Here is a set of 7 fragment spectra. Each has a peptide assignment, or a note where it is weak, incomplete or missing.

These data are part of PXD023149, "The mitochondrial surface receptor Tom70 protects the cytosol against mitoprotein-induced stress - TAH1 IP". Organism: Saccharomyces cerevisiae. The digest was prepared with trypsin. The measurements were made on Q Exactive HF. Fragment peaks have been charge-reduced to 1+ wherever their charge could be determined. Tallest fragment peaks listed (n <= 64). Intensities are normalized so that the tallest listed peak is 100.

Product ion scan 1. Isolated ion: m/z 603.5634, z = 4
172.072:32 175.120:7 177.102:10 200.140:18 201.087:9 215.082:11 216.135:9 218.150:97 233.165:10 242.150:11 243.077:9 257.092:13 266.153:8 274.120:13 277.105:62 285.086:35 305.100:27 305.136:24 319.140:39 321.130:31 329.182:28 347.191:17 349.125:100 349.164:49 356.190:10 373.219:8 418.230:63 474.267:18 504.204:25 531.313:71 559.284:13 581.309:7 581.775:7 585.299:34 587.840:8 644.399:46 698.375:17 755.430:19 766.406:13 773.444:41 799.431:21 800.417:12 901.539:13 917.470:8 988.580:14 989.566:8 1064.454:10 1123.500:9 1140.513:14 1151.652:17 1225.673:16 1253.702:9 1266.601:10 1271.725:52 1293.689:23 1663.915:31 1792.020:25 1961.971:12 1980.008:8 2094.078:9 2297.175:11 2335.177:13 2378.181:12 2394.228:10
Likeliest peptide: NGFIQSLKDDPSVSKEILAEAK and a sodium ion in place of a proton (+21.982 Da), position not fixed by the fragments (confidence 90%)
Peak annotations: b2+ 172.072, y2-H2O+ 200.140, internal-AE 201.087, internal-SK 216.135, y2+ 218.150, internal-IQ 242.150, b3+ 319.140, y3-H2O+ 329.182, y3+ 347.191, y4+ 418.230, y5+ 531.313, y11++ 587.840, y6+ 644.399, y19+++ 698.375, y7-H2O+ 755.430, y21+++ 766.406, y7+ 773.444, y8+ 901.539, y17-H2O++ 917.470, y9+ 988.580, b10-NH3+ 1123.500, b10+ 1140.513, y12-H2O+ 1253.702, y12+ 1271.725, y18+ 1980.008, y21+ 2297.175

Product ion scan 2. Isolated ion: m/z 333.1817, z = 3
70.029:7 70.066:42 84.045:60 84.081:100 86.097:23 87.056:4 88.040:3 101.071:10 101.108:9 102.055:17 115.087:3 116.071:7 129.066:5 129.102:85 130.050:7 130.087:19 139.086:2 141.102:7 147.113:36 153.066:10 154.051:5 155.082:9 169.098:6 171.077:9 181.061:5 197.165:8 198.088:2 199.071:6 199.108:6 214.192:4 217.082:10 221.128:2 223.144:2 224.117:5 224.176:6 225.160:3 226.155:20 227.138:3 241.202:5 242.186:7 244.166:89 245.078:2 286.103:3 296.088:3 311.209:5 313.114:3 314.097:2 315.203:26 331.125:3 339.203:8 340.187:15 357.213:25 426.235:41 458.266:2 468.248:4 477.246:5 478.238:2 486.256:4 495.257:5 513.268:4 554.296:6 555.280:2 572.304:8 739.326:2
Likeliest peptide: KLNESQ(-17.03)APK (confidence 70%)
Peak annotations: P immonium 70.066, E-H2O immonium 84.045, K-NH3 immonium 84.081, L/I immonium 86.097, N immonium 87.056, a1+ 101.108, E immonium 102.055, y1-H2O+ 129.102, y1-NH3+ 130.087, internal-AP-CO 141.102, y1+ 147.113, internal-AP 169.098, internal-SQ(-17.03)-CO 171.077, internal-SQ(-17.03)-H2O 181.061, internal-SQ(-17.03) 199.071, a2+ 214.192, internal-ES 217.082, b2-H2O+ 224.176, b2-NH3+ 225.160, y2-H2O+ 226.155, y2-NH3+ 227.138, b2+ 242.186, y2+ 244.166, internal-NES-H2O 313.114, y3+ 315.203, internal-NES 331.125, b3-NH3+ 339.203, y4+ 426.235, b4-NH3+ 468.248, y5-H2O+ 495.257, y5+ 513.268, b5-H2O+ 554.296, b5-NH3+ 555.280, b5+ 572.304, y7-NH3+ 739.326

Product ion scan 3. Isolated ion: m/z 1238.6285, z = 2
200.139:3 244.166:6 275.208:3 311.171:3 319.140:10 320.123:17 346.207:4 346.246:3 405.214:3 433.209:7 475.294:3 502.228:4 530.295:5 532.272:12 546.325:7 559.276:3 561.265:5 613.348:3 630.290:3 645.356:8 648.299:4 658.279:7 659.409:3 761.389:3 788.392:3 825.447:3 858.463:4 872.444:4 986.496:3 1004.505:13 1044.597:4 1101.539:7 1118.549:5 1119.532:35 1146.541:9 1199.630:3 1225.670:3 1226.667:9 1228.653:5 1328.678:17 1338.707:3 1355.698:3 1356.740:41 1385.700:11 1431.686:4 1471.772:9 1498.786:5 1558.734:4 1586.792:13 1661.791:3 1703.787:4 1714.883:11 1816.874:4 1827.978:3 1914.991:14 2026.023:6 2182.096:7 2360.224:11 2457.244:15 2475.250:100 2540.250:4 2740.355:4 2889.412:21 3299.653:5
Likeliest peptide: N(+0.98)GFIQSLKDDPSQSANLLAEAKK via the M+1 peak (confidence 90%)
Theoretical neutral mass: 2474.2653 Da
Peak annotations: internal-AK 200.139, y2+ 275.208, b3+ 320.123, y3+ 346.246, a4+ 405.214, b4+ 433.209, y4+ 475.294, y5+ 546.325, b5+ 561.265, b6-H2O+ 630.290, b6+ 648.299, y6+ 659.409, b7+ 761.389, b8-NH3+ 872.444, b9-H2O+ 986.496, b9+ 1004.505, y10+ 1044.597, b10-H2O+ 1101.539, b10+ 1119.532, y13+ 1356.740, b13+ 1431.686, y14+ 1471.772, y15+ 1586.792, b16+ 1703.787, y16+ 1714.883, b17+ 1816.874, y17+ 1827.978, y18+ 1914.991, y19-NH3+ 2026.023, y22+ 2360.224

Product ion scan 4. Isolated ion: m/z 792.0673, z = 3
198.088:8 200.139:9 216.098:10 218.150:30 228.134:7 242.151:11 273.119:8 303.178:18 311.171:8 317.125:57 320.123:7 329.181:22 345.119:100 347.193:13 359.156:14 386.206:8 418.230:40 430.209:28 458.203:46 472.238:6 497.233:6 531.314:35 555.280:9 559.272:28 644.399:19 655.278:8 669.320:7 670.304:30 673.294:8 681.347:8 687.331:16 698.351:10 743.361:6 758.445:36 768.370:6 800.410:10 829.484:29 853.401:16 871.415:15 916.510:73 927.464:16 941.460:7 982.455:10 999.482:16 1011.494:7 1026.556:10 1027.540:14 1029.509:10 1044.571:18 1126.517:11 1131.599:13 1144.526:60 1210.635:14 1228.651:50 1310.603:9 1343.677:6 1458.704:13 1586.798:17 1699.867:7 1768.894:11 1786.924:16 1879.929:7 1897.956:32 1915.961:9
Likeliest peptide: (+27.99)-NGFIQSLKDDPSQSANLLAEAK (confidence 80%)
Peak annotations: internal-QS-H2O 198.088, y2-H2O+ 200.139, internal-QS 216.098, y2+ 218.150, internal-NL 228.134, internal-IQ 242.151, internal-SAN 273.119, y3-H2O+ 329.181, y3+ 347.193, internal-KDD 359.156, internal-SANL 386.206, y4+ 418.230, internal-LKDD 472.238, y5+ 531.314, y6+ 644.399, y7+ 758.445, y8+ 829.484, y9+ 916.510, y10-H2O+ 1026.556, y10-NH3+ 1027.540, y10+ 1044.571, y11+ 1131.599, y12-H2O+ 1210.635, y12+ 1228.651, y13+ 1343.677, b13+ 1458.704, y15+ 1586.798, y16+ 1699.867, y17-H2O+ 1768.894, y17+ 1786.924, y18-NH3+ 1897.956

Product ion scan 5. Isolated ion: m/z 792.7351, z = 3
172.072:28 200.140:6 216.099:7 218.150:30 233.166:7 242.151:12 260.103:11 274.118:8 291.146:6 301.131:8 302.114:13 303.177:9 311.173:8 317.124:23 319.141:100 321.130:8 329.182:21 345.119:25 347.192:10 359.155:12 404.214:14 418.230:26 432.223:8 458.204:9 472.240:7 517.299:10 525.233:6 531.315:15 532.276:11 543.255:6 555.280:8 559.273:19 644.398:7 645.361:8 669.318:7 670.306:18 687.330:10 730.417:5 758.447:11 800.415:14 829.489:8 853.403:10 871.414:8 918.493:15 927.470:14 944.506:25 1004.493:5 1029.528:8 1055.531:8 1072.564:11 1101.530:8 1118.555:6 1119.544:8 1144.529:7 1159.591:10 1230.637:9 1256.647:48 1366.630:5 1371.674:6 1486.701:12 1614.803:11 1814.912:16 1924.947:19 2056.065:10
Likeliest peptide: no confident match

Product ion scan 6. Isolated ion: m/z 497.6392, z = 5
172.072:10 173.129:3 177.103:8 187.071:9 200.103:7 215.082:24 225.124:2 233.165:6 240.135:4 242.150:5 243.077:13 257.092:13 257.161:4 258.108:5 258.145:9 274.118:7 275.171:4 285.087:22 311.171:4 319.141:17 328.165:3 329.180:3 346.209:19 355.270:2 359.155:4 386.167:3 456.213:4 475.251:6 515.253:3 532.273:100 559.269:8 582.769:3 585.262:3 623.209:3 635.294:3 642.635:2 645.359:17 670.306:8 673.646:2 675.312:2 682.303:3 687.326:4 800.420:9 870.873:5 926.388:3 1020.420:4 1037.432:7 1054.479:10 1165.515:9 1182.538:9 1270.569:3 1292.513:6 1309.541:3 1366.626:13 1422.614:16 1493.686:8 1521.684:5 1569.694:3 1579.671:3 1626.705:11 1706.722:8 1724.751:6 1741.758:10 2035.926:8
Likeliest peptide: none found

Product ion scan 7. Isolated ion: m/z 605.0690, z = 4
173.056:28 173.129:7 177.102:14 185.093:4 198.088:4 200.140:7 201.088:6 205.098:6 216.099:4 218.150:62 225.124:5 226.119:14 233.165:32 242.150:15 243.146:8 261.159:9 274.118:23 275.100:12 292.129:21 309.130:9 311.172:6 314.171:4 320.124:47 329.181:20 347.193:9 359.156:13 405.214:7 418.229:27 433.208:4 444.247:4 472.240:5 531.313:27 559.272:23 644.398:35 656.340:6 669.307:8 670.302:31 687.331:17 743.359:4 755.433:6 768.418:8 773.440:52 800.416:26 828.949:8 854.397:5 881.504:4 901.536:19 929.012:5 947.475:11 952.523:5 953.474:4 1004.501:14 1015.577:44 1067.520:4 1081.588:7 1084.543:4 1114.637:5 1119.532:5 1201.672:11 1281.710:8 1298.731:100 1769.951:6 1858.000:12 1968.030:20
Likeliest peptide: NGFIQSLKDDPS(+27.99)VSKEILAEAK (confidence 15%); or NGFIQSLKDDPSVS(+27.99)KEILAEAK (confidence 15%); or NGFIQS(+27.99)LKDDPSVSKEILAEAK (confidence 5%)
Peak annotations for the first candidate: y2-H2O+ 200.140, y2+ 218.150, internal-LAE 314.171, y3-H2O+ 329.181, y3+ 347.193, internal-KDD 359.156, y4+ 418.229, internal-SLKD 444.247, internal-LKDD 472.240, y5+ 531.313, y6+ 644.398, y7-H2O+ 755.433, y21+++ 768.418, y7+ 773.440, y8+ 901.536, y12-H2O+ 1281.710, y17+ 1858.000, y18-H2O+ 1968.030